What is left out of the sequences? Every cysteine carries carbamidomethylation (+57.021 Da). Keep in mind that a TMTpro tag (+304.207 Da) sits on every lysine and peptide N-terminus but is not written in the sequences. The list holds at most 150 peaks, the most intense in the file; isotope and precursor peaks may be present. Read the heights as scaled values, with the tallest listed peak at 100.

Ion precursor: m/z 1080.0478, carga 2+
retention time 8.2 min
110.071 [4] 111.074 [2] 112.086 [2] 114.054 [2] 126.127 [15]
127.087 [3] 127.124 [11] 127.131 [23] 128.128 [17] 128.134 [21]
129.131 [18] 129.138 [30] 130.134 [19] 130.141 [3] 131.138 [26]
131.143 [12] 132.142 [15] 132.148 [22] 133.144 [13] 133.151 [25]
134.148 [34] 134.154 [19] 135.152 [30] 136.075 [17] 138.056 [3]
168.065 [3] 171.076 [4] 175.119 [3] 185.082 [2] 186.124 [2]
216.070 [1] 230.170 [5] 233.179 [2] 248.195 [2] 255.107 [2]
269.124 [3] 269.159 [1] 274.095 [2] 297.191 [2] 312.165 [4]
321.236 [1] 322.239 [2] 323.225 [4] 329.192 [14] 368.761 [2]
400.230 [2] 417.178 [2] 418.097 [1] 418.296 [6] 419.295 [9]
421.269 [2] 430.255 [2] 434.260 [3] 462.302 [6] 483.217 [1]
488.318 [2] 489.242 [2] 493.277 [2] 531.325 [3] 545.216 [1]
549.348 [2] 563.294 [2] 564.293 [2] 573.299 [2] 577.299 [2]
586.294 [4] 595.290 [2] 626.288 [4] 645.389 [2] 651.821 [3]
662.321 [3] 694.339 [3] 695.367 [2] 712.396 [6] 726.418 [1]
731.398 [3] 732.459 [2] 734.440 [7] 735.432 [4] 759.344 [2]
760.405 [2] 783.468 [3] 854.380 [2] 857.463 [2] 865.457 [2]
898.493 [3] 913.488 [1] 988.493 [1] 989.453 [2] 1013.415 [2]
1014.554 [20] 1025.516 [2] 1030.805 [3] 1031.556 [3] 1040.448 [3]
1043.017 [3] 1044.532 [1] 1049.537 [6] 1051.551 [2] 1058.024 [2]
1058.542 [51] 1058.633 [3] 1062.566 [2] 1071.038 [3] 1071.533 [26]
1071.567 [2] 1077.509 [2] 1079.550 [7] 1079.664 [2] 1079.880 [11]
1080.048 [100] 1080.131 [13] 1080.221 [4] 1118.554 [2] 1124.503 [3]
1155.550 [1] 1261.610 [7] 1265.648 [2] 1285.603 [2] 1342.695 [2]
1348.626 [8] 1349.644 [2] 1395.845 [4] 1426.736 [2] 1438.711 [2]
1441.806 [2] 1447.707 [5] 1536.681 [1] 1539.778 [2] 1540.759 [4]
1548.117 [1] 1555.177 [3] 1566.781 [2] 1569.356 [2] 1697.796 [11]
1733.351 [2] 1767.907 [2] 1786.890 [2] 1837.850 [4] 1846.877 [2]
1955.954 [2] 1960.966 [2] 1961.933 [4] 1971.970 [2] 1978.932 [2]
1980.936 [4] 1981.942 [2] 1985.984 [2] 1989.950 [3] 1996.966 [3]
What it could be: {"R[+0.9840]SYVSSGEMMVGGLAPGR": 0.40, "something else": 0.60}
Interpreted peaks: 175.119 y1, 329.192 y3, 400.230 y4, 726.418 y8, 857.463 y9, 988.493 y10, 1261.610 y13, 1348.626 y14, 1447.707 y15, 1697.796 y17, 462.302 b1, 712.396 b3, 898.493 b5, 651.821 b9^2, 312.165 y3-NH3, 531.325 b2-H2O, 695.367 b3-NH3, 1025.516 b7-NH3, 1285.603 b9-NH3, 1071.038 prec-H2O^2, 1071.533 prec-NH3^2, 1080.048 prec^2, 112.086 imm(R-NH3), 136.075 imm(Y), 126.127 tag reporter, 127.124 tag reporter, 127.131 tag reporter, 128.128 tag reporter, 128.134 tag reporter, 129.131 tag reporter, 129.138 tag reporter, 130.134 tag reporter, 130.141 tag reporter, 131.138 tag reporter, 131.143 tag reporter, 132.142 tag reporter, 132.148 tag reporter, 133.144 tag reporter, 133.151 tag reporter, 134.148 tag reporter, 134.154 tag reporter, 135.152 tag reporter

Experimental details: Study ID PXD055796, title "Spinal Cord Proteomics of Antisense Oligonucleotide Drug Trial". Organism of origin: Homo sapiens. The sample: run type: fraction series; material: spinal cord tissue; extract: high-pH reversed-phase peptide fraction; fraction: 87. Protease for the digest: trypsin. Mass spectrometer: Orbitrap Astral. Fragmentation method: HCD.